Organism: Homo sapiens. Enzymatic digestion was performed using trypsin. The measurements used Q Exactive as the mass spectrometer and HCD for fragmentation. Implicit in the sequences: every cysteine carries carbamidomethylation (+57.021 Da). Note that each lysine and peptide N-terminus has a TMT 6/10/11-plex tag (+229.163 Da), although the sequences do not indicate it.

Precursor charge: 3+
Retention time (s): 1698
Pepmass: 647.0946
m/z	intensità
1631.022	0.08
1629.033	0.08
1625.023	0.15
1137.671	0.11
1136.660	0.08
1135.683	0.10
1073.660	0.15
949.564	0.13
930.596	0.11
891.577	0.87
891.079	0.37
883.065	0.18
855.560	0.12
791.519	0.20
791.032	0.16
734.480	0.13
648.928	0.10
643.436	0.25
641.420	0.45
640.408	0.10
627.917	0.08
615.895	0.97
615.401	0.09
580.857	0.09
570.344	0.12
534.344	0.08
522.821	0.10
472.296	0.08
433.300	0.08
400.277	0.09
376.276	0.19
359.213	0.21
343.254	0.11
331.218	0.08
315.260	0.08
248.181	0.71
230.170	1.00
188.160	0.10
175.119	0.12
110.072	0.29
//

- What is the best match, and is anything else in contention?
  EITKPLRPLGK
Reliability: confident

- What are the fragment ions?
  230.17 = tag ion, 331.22 = a1, 359.21 = b1, 376.28 = y1, 400.28 = y5(2+), 433.30 = y2, 472.30 = b2, 640.41 = b7-17(2+), 641.42 = prec-17(3+), 643.44 = y4, 648.93 = b7(2+), 734.48 = y9(2+), 791.03 = y10(2+), 930.60 = b4

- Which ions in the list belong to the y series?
  y1, y2, y4, y5, y9 and y10.

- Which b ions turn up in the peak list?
  b1, b2, b4 and b7.

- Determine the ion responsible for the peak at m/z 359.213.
  The ion observed at m/z 359.213 is b1. It represents the first residue (E), charge 1+.